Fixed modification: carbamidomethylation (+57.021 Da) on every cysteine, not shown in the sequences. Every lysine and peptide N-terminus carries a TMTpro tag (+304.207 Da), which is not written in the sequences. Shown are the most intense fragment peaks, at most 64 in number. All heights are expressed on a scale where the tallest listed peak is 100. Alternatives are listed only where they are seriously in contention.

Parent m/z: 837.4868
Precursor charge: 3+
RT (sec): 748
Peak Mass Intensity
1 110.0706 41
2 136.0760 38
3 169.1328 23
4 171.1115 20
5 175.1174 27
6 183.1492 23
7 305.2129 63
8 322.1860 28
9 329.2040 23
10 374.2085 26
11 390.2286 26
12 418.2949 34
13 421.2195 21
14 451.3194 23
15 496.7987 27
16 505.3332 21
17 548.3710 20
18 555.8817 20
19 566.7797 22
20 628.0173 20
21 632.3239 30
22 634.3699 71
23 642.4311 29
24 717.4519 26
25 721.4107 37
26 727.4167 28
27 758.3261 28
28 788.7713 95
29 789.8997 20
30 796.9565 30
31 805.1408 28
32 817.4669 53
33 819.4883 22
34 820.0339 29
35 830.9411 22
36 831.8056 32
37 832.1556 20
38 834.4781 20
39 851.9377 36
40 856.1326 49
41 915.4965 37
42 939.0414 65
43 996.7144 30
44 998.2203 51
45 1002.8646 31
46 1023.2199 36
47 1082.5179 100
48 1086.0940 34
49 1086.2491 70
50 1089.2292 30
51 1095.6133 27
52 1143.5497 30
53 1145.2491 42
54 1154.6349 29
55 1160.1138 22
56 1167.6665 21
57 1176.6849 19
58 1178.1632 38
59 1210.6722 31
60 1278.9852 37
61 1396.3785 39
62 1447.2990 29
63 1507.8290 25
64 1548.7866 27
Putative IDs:
* ISEPLYFMDNLKK (very high)
PTMs: only the fixed ones; Theoretical neutral mass: 2509.4436 Da; Mass error: -2.0 ppm; Share of listed intensity explained: 20%; Bonds covered: 7 of 12; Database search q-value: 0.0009; Protein match: Long-chain fatty acid transport protein 6 (SLC27A6, Q9Y2P4); Neutral mass: 2509.439 Da; Residues the ladder does not order: P4-F7, M8-D9, L11-K12
Matched peaks: imm. Y = 136.0760; cleaved tag = 305.2129; b1 = 418.2949; y1 = 451.3194; b2 = 505.3332; y4++ = 555.8817; b3 = 634.3699; parent-NH3+++ = 831.8056; y10++ = 939.0414; y3 = 996.7144; b7 = 1154.6349

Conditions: In terms of species, the sample is from Homo sapiens. Sample conditions: run type: fraction series; material: spinal cord tissue; extract: high-pH reversed-phase peptide fraction; fraction: 25. Proteins were proteolysed with trypsin. Fragmentation: HCD; instrument: Orbitrap Astral.